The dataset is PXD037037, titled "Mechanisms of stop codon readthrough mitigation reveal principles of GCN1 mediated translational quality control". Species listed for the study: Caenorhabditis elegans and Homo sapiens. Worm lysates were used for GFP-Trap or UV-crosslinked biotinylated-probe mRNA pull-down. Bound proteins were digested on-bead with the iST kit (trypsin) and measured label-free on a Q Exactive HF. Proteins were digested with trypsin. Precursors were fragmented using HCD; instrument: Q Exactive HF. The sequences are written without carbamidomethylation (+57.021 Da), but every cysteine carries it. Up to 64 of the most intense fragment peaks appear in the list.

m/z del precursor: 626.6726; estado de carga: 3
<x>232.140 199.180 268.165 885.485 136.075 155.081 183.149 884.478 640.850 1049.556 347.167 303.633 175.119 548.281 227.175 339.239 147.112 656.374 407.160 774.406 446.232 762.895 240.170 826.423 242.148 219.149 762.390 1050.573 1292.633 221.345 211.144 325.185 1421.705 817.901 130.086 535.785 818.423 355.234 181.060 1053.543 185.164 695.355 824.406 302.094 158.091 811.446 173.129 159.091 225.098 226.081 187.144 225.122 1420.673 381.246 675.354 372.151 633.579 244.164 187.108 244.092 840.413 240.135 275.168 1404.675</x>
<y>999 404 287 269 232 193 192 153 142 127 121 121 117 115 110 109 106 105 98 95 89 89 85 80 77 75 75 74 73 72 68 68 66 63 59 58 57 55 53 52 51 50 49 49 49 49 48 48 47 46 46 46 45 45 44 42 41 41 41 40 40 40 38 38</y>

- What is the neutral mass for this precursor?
  Multiplying (m/z − 1.00728) by 3 gives a neutral mass of 1876.996 Da.

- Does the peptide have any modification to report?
  Yes, report deamidation on N14.

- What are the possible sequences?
  ILQNEPLPERLEVN(+0.98)GR
Conf.: confident

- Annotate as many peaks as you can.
  y1-NH3 = 158.091, y1 = 175.119, a2 = 199.180, b2 = 227.175, y2 = 232.140, y3 = 347.167, b3 = 355.234, QNE internal = 372.151, y4 = 446.232, y9 2+ = 535.785, y11 2+ = 640.850, y13 2+ = 762.390, y13 2+ 13C = 762.895, y14-NH3 2+ = 817.901, y14 2+ = 826.423